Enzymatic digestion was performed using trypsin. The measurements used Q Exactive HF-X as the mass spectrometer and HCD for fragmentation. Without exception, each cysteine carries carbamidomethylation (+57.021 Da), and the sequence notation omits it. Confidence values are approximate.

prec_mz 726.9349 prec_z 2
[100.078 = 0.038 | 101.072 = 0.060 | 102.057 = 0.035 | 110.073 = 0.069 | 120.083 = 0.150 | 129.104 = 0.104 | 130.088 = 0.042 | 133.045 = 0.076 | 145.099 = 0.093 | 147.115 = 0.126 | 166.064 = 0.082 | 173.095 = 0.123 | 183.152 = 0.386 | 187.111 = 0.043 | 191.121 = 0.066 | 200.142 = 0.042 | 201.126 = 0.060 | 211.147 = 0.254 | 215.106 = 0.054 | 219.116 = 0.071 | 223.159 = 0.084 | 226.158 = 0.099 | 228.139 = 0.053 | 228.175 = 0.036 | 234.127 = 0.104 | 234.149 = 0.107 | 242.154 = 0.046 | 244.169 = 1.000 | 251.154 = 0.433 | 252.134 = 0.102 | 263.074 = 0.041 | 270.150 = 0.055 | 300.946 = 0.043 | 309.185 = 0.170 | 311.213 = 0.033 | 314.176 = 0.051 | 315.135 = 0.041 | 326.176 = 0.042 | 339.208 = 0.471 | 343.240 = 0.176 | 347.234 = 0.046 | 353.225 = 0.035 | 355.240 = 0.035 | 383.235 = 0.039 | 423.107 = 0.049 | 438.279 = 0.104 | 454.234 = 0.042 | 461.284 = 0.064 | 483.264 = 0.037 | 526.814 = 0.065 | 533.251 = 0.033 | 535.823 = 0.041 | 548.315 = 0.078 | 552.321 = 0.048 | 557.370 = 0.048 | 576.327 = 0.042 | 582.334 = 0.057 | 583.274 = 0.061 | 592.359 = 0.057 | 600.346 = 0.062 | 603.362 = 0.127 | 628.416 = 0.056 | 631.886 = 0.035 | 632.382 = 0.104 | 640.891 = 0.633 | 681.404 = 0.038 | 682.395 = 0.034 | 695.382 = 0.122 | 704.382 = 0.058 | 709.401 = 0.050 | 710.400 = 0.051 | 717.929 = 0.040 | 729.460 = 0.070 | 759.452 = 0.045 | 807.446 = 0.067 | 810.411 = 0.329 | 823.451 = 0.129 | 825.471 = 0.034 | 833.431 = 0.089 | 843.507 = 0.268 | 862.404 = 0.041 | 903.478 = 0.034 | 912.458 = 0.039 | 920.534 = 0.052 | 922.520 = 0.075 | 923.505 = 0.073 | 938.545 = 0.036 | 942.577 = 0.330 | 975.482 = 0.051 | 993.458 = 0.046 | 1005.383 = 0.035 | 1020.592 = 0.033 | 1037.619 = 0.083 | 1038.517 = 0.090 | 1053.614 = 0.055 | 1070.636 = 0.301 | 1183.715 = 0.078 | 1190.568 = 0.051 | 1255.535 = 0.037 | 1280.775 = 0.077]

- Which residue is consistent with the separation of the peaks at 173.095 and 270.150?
  A gap of 97.055 fits proline (P), residue mass 97.053.

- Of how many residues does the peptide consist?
  14 residues in total.

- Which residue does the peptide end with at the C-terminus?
  That is lysine (K).

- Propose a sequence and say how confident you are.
  * ATPLQVNTATIVPK | 99%

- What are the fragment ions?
  101.072 → imm(Q)
129.104 → y1-H2O
130.088 → y1-NH3
145.099 → a2
147.115 → y1
173.095 → b2
226.158 → y2-H2O
242.154 → a3
244.169 → y2
252.134 → b3-H2O
270.150 → b3
339.208 → internal-PLQ
343.240 → y3
355.240 → a4
383.235 → b4
438.279 → internal-PLQV
526.814 → y10-H2O^2
535.823 → y10^2
552.321 → internal-PLQVN
557.370 → y5
592.359 → y11^2
628.416 → y6
631.886 → y12-H2O^2
632.382 → y12-NH3^2
640.891 → y12^2
717.929 → prec-H2O^2
729.460 → y7
807.446 → b8-H2O
843.507 → y8
942.577 → y9
1053.614 → y10-NH3
1070.636 → y10
1183.715 → y11
1280.775 → y12

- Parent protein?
  Putative hemin transport system permease protein HrtB (BTBSAS_10223, A0A1D2KZ04, Brochothrix thermosphacta), residues 86 to 99.

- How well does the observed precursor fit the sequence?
  Error in ppm: +14.1 (calculated m/z 726.9247).

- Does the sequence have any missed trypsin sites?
  Zero missed sites.

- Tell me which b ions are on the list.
  b2, b3 and b4.